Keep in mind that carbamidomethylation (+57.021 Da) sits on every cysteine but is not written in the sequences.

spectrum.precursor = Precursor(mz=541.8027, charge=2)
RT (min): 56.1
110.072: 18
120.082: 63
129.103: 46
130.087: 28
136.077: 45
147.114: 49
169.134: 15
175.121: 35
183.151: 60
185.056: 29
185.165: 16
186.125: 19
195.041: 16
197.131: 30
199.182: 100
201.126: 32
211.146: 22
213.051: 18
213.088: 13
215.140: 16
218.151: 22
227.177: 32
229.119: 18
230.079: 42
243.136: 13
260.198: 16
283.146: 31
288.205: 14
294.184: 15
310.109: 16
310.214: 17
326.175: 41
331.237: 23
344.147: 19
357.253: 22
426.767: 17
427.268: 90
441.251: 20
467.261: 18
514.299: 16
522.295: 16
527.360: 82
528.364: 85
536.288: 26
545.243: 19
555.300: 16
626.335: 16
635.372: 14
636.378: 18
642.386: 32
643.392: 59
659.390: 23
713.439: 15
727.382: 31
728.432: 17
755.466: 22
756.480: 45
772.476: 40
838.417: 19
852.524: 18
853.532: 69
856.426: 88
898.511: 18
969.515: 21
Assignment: IIETANFFK
P(correct): 0.99
PTMs: none; Elemental formula: C52H79N11O14; Bonds covered: 8 of 8; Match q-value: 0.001; Order not shown by the fragments: none
Assignments:
m/z 120.082: Imm-F
m/z 129.103: y1-18
m/z 130.087: y1-17
m/z 147.114: y1
m/z 199.182: a2
m/z 227.177: b2
m/z 294.184: y2
m/z 441.251: y3
m/z 555.300: y4
m/z 626.335: y5
m/z 727.382: y6
m/z 838.417: y7-18
m/z 856.426: y7
m/z 969.515: y8

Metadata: The proteins underwent trypsin digestion. The mass spectrometer used was Orbitrap Fusion Lumos, with HCD as the fragmentation method.